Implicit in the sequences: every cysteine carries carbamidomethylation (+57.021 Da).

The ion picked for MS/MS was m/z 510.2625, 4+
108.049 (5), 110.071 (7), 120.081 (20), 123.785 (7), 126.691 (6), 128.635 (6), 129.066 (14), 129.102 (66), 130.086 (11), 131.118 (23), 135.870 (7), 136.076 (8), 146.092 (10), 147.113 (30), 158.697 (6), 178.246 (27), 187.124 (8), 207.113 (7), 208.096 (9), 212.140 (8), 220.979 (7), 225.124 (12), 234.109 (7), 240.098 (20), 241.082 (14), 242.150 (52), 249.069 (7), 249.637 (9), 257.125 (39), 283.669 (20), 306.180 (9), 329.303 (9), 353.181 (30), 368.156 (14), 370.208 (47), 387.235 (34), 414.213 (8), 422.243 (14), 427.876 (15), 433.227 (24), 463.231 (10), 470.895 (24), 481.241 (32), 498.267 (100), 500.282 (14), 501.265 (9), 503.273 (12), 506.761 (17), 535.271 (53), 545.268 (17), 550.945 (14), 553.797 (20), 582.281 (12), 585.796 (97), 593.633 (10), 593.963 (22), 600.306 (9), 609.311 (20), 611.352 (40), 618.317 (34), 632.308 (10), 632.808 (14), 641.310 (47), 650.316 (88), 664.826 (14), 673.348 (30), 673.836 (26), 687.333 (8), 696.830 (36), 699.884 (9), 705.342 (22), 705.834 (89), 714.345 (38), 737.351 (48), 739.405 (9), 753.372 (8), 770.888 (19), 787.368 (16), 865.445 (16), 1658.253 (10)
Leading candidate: LQQQLQETGFKGEEM[Oxidation]KK (prob. 99%)
Formula: C87H144N24O30S
Calculated mass: 2037.0201 Da
Share of listed intensity explained: 64%
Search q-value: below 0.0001
Observed mass: 2037.021 Da
Residues whose order the peaks leave open: L1-Q2, G12-E14, M15-K16
Labelled peaks: 120.081 is imm F, 129.102 is y1-H2O, 130.086 is y1-NH3, 147.113 is y1, 225.124 is b2-NH3, 242.150 is b2, 257.125 is int(QQ), 353.181 is b3-NH3, 370.208 is b3, 422.243 is y3, 433.227 is y7(2+), 481.241 is b4-NH3, 498.267 is b4, 503.273 is y9-CH4SO(2+), 506.761 is y8(2+), 535.271 is y9(2+), 553.797 is y10-CH4SO(2+), 585.796 is y10(2+), 611.352 is b5, 618.317 is y11-CH4SO(2+), 641.310 is y11-H2O(2+), 650.316 is y11(2+), 673.348 is y6-CH4SO, 705.342 is y12-H2O(2+), 705.834 is y12-NH3(2+), 714.345 is y12(2+), 737.351 is y6, 739.405 is b6, 770.888 is y13(2+), 865.445 is y7

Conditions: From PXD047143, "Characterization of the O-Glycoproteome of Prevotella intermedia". The sample originates from Prevotella intermedia ATCC 25611 = DSM 20706. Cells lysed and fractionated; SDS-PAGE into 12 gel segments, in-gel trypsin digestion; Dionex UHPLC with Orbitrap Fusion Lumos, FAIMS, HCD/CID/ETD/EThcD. Digestion: trypsin. Instrument = Orbitrap Fusion Lumos.